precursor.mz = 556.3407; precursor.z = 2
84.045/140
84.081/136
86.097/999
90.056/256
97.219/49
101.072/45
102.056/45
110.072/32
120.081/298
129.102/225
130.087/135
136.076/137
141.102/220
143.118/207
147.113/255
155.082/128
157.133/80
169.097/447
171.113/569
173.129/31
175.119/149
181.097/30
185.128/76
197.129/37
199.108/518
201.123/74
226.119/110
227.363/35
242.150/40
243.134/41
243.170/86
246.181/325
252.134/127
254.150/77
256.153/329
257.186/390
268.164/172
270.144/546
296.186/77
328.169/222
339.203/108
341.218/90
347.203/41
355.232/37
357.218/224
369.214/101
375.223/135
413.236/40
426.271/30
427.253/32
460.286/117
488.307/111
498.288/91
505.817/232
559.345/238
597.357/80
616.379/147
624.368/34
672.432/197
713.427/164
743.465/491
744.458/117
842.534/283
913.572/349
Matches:
1) TPAVALALEVK	99%
Mods: none
Precursor error: +1.8 ppm
From protein: Uncharacterized protein (MXAN_0735, Q1DEC2)
Position in protein: 93-103
Organism: Myxococcus xanthus
Residues whose order the peaks leave open: none
Explained peaks:
84.045/140 (E-H2O immonium)
84.081/136 (K-NH3 immonium)
86.097/999 (L/I immonium)
90.056/256 (?)
97.219/49 (?)
101.072/45 (?)
102.056/45 (E immonium)
110.072/32 (?)
120.081/298 (?)
129.102/225 (y1-H2O)
130.087/135 (y1-NH3)
136.076/137 (?)
141.102/220 (internal-PA-CO)
143.118/207 (?)
147.113/255 (y1)
155.082/128 (?)
157.133/80 (internal-AL-CO)
169.097/447 (internal-PA)
171.113/569 (a2)
173.129/31 (?)
175.119/149 (?)
181.097/30 (b2-H2O)
185.128/76 (internal-AL)
197.129/37 (?)
199.108/518 (b2)
201.123/74 (?)
226.119/110 (?)
227.363/35 (?)
242.150/40 (a3)
243.134/41 (internal-LE)
243.170/86 (?)
246.181/325 (y2)
252.134/127 (b3-H2O)
254.150/77 (?)
256.153/329 (?)
257.186/390 (?)
268.164/172 (internal-PAV)
270.144/546 (b3)
296.186/77 (?)
328.169/222 (?)
339.203/108 (internal-PAVA)
341.218/90 (a4)
347.203/41 (?)
355.232/37 (internal-AVAL)
357.218/224 (y3-H2O)
369.214/101 (b4)
375.223/135 (y3)
413.236/40 (internal-ALEV)
426.271/30 (?)
427.253/32 (internal-LALE)
460.286/117 (?)
488.307/111 (y4)
498.288/91 (?)
505.817/232 (y10 2+)
559.345/238 (y5)
597.357/80 (?)
616.379/147 (?)
624.368/34 (b7)
672.432/197 (y6)
713.427/164 (?)
743.465/491 (y7)
744.458/117 (?)
842.534/283 (y8)
913.572/349 (y9)

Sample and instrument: The sample was sourced from Myxococcus xanthus DK 1622. The sample: strain: DK1622 derivative. Protein digestion was performed with trypsin. What were the spectra measured on? Q Exactive.